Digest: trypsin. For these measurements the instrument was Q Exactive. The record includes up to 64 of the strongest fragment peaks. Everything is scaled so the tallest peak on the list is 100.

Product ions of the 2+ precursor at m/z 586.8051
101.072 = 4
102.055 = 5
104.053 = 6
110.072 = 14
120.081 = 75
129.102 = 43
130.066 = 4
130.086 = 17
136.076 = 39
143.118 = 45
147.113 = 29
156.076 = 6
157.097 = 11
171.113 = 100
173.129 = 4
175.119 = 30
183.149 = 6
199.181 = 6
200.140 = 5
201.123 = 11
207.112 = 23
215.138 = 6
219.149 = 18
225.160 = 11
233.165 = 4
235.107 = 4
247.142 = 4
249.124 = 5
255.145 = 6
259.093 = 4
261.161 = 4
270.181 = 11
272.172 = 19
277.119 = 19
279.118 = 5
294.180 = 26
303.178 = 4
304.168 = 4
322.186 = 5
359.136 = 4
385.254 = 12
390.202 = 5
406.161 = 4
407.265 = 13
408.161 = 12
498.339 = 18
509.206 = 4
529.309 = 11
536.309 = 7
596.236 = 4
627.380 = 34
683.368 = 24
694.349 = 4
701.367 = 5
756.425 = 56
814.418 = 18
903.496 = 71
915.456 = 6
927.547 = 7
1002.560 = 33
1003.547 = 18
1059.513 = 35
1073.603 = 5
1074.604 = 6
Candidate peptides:
#1 IGSTMFEIFK (prob. 99%)
Mods: none
Formula: C55H85N11O15S
Backbone bonds with an ion: 9 of 9
Protein match: Succinate--CoA ligase [ADP-forming] subunit alpha, mitochondrial (SHCRBa_028_H13_R_330, A0A059PZ75)
Protein positions: 316-325
Ions assigned: imm(E) at 102.055 | imm(M) at 104.053 | imm(F) at 120.081 | y1-H2O at 129.102 | y1-NH3 at 130.086 | a2 at 143.118 | y1 at 147.113 | b2 at 171.113 | y2 at 294.180 | int. FEI at 390.202 | y3 at 407.265 | int. MFE at 408.161 | int. TMFE at 509.206 | y4 at 536.309 | y5 at 683.368 | y6 at 814.418 | y7 at 915.456 | y9 at 1059.513